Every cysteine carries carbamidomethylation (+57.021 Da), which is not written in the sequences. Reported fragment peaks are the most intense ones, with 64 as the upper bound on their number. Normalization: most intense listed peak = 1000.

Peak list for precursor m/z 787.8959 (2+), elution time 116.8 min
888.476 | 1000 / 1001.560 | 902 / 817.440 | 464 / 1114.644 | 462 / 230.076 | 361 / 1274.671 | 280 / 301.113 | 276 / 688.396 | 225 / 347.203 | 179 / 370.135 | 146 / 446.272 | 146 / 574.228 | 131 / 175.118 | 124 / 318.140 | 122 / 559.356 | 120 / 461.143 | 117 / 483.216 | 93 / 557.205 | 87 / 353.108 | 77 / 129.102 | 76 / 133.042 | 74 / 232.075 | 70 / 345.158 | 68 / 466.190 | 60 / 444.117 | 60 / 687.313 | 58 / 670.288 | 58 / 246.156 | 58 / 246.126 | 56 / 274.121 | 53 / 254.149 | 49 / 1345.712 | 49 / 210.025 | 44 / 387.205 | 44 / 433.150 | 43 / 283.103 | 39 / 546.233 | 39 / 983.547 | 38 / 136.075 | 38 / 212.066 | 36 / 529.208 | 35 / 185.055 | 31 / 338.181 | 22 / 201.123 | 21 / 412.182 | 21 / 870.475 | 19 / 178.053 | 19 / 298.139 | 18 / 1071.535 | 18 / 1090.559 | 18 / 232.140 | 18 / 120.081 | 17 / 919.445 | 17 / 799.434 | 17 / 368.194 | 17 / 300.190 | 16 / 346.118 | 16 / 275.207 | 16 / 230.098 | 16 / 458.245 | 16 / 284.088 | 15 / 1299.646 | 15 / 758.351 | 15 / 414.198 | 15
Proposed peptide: DNACLLAEEIVTAR
Confidence in the match: 99%
Mods: only the fixed ones; Calculated monoisotopic mass: 1573.7770 Da; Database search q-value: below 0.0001; Source protein: Acyl-homoserine lactone acylase PvdQ (pvdQ, Q9I194); Position in protein: 64-77; Organism: Pseudomonas aeruginosa; Precursor neutral mass: 1573.777 Da
Assigned peaks:
175.118  y1
246.156  y2
347.203  y3
446.272  y4
559.356  y5
688.396  y6
817.440  y7
888.476  y8
1001.560  y9
1114.644  y10
1274.671  y11
1345.712  y12
230.076  b2
301.113  b3
461.143  b4
574.228  b5
687.313  b6
758.351  b7
799.434  y7-H2O
983.547  y9-H2O
212.066  b2-H2O
283.103  b3-H2O
284.088  b3-NH3
444.117  b4-NH3
557.205  b5-NH3
670.288  b6-NH3
433.150  a4
546.233  a5
201.123  VT internal
232.075  AC internal
246.126  CL-CO internal
274.121  CL internal
345.158  ACL internal
346.118  NAC internal
387.205  CLL internal
458.245  ACLL internal
133.042  C(cam) immonium

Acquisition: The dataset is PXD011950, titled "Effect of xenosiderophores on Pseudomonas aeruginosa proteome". Sample origin: Pseudomonas aeruginosa PAO1. The study asks how Pseudomonas aeruginosa changes its proteome when it senses siderophores made by other microbes (xenosiderophores). PAO1 was grown under iron starvation with or without different xenosiderophores, and cell lysates were analysed by shotgun proteomics in biological triplicates. Sample conditions: strain: PAO1; material: cell lysate; medium: iron-starvation medium. Enzyme: trypsin. Instrument | Q Exactive.